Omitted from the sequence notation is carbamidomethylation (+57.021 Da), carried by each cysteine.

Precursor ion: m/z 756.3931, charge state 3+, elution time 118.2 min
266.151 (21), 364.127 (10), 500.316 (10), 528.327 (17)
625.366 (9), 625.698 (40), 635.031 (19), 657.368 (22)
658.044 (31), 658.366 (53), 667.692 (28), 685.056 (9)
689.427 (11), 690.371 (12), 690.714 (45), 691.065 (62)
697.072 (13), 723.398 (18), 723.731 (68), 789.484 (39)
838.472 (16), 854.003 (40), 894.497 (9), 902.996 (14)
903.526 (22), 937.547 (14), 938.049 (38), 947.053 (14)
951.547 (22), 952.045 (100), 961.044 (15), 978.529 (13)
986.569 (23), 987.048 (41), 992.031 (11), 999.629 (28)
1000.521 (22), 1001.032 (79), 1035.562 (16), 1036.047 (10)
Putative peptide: VPS[Phospho]VESLFR[Label:13C(6)]S[Phospho]PIK[Label:2H(4)]ESLFR[Label:13C(6)]
How sure: probable
Other contenders: VPS[Phospho]VES[Phospho]LFR[Label:13C(6)]SPIK[Label:2H(4)]ESLFR[Label:13C(6)] - unlikely
Formula: C84[13C]12H153[2H]4N25O33P2
Bond coverage: 7 of 17
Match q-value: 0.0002
Protein match: Golgin subfamily A member 4 (GOLGA4, Q13439)
Position in protein: 69-86
Organism: Homo sapiens
Stretches of unproven order: V1-S3, S6-S10, P11-I12, S15-R18
Ion assignments under the best match:
266.151 → b3-H3PO4
364.127 → b3
500.316 → y8++
528.327 → y4
657.368 → y5
689.427 → y11-H3PO4++
723.731 → prec-H3PO4+++
789.484 → y6
838.472 → y13++
854.003 → y14-H3PO4++
902.996 → y14++
903.526 → y15-H3PO4++
987.048 → y16-H3PO4++
999.629 → y8
1035.562 → y17-H3PO4++

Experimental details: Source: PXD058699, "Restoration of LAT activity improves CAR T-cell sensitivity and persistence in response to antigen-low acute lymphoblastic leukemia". Sampled organism(s): Homo sapiens. The digest was prepared with trypsin. MS instrument: Q Exactive HF-X | fragmentation: HCD.